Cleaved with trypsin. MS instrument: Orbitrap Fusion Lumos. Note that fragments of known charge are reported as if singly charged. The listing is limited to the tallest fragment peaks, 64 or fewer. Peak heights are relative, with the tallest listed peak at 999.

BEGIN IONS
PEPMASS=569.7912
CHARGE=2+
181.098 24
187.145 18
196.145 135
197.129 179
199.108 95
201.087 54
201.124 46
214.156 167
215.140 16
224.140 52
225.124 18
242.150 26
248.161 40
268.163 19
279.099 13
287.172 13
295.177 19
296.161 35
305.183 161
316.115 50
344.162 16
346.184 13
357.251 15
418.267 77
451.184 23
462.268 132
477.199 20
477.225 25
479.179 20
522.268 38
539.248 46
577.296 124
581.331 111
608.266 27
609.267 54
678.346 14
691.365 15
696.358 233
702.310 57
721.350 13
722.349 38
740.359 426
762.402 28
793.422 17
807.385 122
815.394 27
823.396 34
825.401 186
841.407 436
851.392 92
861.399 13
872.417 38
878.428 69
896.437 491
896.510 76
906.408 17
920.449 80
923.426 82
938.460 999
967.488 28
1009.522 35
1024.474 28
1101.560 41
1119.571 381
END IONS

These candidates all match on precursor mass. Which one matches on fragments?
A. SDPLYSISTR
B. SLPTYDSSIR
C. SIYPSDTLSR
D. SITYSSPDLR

Answer B: SLPTYDSSIR. The number of matched b and y ions is 0 for A, 6 for B, 4 for C and 3 for D.

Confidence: almost certain, 99%
Labelled peaks: 201.124 [b2] | 462.268 [y4] | 477.199 [internal-PTYD] | 577.296 [y5] | 722.349 [y6-18] | 740.359 [y6] | 823.396 [y7-18] | 841.407 [y7] | 920.449 [y8-18] | 938.460 [y8]